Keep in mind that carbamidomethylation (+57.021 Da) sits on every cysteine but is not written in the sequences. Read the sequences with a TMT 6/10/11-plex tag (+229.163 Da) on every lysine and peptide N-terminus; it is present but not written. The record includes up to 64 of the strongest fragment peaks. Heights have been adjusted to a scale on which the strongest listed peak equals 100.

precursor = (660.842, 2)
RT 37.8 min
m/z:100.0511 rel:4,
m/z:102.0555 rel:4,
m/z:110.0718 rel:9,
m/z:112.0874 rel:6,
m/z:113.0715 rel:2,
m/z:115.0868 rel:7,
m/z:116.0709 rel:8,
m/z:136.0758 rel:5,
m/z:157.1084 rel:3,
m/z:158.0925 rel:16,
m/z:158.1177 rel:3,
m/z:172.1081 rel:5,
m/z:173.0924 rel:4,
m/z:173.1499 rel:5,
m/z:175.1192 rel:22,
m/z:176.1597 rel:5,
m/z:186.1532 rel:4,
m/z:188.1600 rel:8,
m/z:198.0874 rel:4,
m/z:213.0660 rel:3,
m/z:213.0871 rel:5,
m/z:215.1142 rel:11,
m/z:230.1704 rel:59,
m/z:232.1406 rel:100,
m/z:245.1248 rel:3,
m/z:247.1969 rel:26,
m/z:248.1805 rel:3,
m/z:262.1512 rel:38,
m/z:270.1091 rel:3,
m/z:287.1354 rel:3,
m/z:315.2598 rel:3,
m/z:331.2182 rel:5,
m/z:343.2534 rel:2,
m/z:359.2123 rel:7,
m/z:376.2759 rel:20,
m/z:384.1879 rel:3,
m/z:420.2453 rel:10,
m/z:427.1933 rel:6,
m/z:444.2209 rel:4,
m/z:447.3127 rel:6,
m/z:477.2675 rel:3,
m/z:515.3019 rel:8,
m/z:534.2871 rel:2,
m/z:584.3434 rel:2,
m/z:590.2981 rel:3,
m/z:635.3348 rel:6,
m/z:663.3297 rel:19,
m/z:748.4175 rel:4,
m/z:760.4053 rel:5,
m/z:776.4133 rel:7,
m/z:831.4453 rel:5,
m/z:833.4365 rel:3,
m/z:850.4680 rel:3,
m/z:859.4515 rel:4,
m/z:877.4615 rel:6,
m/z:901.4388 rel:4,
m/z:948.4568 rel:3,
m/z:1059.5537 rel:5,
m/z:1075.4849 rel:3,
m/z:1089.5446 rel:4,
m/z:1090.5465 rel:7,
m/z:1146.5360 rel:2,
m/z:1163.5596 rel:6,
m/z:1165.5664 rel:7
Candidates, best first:
* W[+3.9949]GGELTPDGR (highly likely)
Modifications: oxidation to kynurenine on W1 | Theoretical neutral mass: 1319.6673 Da | Backbone bonds with an ion: 8 of 9 | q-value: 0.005 | From protein: Inositol hexakisphosphate and diphosphoinositol-pentakisphosphate kinase 1 (Ppip5k1, A2ARP1) | Protein positions: 523-532 | Observed mass: 1319.669 Da | Stretches of unproven order: P7-D8
Peak labels:
175.1192 → y1
232.1406 → y2
444.2209 → y4
901.4388 → y9
420.2453 → b1
477.2675 → b2
534.2871 → b3
663.3297 → b4
776.4133 → b5
877.4615 → b6
1089.5446 → b8
157.1084 → y1-H2O
158.0925 → y1-NH3
215.1142 → y2-NH3
427.1933 → y4-NH3
859.4515 → b6-H2O
635.3348 → a4
748.4175 → a5
270.1091 → int(PDG)
102.0555 → imm E
112.0874 → imm R-NH3
230.1704 → intact tag

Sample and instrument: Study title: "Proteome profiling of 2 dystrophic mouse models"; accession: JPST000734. Sample source (organism): Mus musculus. Recorded for this sample: strain: C57BL/6 background; material: tibialis anterior muscle; health: mixed: healthy and Duchenne muscular dystrophy models; time: 16 weeks of age; multiplexed genotypes: wild type, mdx, mdx52 (3 mice each); fraction: IEF fraction 31. Protease used: trypsin. Which instrument and fragmentation? Q Exactive and HCD.